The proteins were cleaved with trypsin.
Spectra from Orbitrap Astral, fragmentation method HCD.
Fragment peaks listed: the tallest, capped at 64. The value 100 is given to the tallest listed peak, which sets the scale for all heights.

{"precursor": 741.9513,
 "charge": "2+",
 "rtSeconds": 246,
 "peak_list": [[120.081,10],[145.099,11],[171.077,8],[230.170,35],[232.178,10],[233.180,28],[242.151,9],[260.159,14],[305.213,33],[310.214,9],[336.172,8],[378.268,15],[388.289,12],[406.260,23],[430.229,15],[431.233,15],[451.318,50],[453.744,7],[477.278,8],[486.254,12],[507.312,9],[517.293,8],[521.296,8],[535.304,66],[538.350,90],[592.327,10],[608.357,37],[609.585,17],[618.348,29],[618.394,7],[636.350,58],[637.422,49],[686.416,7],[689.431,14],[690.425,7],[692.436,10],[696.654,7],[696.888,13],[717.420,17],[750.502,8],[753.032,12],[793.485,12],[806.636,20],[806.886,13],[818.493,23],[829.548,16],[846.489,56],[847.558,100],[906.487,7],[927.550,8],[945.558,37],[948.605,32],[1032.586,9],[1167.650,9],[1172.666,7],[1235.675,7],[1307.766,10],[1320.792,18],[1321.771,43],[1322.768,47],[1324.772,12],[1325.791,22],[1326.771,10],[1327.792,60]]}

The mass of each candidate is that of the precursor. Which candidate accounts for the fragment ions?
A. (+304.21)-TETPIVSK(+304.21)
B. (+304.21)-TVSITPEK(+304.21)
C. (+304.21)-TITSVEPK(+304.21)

Answer: A

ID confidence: 99%
Ion assignments: {"y1": 451.318, "y2": 538.350, "y3": 637.422, "y4": 750.502, "y5": 847.558, "y6": 948.605, "b1": 406.260, "b2": 535.304, "b3": 636.350, "b5": 846.489, "b6": 945.558, "b7": 1032.586, "y5-H2O": 829.548, "b2-H2O": 517.293, "b3-H2O": 618.348, "b6-H2O": 927.550, "a1": 378.268, "a2": 507.312, "a3": 608.357, "a5": 818.493, "int(PIV)": 310.214, "tag ion": 305.213}